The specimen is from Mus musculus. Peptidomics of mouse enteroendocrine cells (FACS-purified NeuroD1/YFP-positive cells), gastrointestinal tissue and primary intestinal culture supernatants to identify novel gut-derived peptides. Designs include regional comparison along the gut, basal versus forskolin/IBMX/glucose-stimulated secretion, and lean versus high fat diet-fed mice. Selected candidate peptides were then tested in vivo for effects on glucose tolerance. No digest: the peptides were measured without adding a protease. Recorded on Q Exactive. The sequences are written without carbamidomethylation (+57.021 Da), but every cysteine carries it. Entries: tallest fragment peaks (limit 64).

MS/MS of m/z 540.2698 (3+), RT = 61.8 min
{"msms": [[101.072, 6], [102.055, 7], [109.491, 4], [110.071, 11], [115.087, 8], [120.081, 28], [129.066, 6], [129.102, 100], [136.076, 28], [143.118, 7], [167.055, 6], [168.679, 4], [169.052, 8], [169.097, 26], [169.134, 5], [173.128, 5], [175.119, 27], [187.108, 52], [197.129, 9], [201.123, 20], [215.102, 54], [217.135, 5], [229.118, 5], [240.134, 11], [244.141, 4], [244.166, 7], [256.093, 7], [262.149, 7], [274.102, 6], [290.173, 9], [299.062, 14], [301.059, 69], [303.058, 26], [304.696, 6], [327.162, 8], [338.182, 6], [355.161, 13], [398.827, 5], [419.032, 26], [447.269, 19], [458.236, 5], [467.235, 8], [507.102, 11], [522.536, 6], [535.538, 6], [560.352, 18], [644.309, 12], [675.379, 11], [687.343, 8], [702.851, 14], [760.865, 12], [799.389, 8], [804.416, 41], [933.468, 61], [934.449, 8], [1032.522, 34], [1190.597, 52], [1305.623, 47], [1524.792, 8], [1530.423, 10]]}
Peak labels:
- 102.055: immonium E
- 173.128: internal TV-28
- 175.119: y1
- 187.108: a2
- 201.123: internal TV
- 215.102: b2
- 229.118: internal VE
- 244.141: y2-18
- 256.093: internal DGT-18
- 262.149: y2
- 274.102: internal DGT
- 447.269: y4
- 458.236: y8-18(2+)
- 467.235: y8(2+)
- 560.352: y5
- 644.309: y12-18(2+)
- 675.379: y6
- 702.851: y13(2+)
- 804.416: y7
- 933.468: y8
- 1032.522: y9
- 1190.597: y11
- 1305.623: y12
Peptide matches:
1) VDVDGTVEEDLGKSR, probability 99%
Formula: C66H111N19O28
Monoisotopic mass: 1617.7846 Da
Intensity explained: 49%
Backbone bonds with an ion: 11 of 14
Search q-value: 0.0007
Protein: Endoplasmin (Hsp90b1, P08113)
Residues whose order the peaks leave open: V1-D2, G5-T6, G12-K13